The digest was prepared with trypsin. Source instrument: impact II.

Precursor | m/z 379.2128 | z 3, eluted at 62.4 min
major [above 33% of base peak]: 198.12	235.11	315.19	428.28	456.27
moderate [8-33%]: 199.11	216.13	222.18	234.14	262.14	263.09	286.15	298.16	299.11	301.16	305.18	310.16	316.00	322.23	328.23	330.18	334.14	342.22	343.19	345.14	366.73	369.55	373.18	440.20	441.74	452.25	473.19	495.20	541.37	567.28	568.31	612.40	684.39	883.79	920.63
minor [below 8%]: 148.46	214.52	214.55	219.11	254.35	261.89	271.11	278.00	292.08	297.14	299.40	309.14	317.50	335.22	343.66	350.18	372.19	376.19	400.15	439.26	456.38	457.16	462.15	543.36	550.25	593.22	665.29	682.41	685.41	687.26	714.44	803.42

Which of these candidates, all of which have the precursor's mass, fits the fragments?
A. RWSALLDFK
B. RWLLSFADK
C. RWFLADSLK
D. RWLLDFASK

D

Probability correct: 99%
Fragment matches: 428.28 [a3], 315.19 [a2], 456.27 [b3], 343.19 [b2], 234.14 [y2], 452.25 [y4], 305.18 [y3], 684.39 [b5], 567.28 [y5], 334.14 [internal-DFA], 219.11 [internal-FA], 550.25 [y5-NH3], 376.19 [internal-LDF]